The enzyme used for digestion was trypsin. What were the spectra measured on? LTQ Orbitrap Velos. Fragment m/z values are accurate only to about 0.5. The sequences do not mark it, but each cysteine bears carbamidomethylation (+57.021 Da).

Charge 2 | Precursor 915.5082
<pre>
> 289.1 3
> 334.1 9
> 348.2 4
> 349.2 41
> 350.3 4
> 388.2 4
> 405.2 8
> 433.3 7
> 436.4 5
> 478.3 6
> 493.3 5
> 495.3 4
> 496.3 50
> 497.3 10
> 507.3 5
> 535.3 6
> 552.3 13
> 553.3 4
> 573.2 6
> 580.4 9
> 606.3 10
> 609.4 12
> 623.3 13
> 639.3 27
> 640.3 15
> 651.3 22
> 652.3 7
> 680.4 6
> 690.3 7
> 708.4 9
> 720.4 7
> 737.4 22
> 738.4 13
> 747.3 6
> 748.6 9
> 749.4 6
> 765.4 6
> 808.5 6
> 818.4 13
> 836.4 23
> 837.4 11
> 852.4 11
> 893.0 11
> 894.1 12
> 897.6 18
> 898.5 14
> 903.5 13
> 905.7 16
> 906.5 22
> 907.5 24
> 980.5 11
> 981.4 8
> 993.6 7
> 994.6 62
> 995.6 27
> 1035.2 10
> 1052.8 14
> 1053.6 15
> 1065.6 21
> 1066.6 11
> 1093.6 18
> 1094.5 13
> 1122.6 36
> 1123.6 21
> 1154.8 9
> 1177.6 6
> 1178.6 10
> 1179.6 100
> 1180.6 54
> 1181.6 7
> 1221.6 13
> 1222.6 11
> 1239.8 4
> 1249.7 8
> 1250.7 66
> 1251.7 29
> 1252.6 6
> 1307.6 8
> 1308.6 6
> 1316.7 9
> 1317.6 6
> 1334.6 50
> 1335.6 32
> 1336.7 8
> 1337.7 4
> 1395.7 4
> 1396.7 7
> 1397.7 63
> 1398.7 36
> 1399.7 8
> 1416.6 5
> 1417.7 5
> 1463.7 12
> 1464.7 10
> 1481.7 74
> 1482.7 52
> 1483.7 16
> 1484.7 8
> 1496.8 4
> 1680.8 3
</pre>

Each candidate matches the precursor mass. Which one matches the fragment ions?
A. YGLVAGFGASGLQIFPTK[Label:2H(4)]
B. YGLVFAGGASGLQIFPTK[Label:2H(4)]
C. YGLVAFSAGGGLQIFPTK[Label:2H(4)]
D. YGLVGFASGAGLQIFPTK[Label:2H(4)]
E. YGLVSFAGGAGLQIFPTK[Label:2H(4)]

B.

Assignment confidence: 99%
Ion assignments:
334.1	b3
349.2	y3
350.3	y3 iso1
405.2	a4
433.3	b4
478.3	y4-18
496.3	y4
497.3	y4 iso1
552.3	a5
580.4	b5
609.4	y5
623.3	a6
651.3	b6
652.3	b6 iso1
680.4	a7
690.3	b7-18
708.4	b7
720.4	y6-17
737.4	y6
738.4	y6 iso1
747.3	b8-18
765.4	b8
808.5	a9
818.4	b9-18
836.4	b9
837.4	b9 iso1
906.5	parent-18^2
907.5	y8
980.5	b11
981.4	b11 iso1
994.6	y9
995.6	y9 iso1
1065.6	y10
1066.6	y10 iso1
1093.6	b12
1094.5	b12 iso1
1122.6	y11
1123.6	y11 iso1
1179.6	y12
1180.6	y12 iso1
1221.6	b13
1222.6	b13 iso1
1250.7	y13
1251.7	y13 iso1
1316.7	b14-18
1334.6	b14
1335.6	b14 iso1
1397.7	y14
1398.7	y14 iso1
1463.7	b15-18
1481.7	b15
1482.7	b15 iso1
1496.8	y15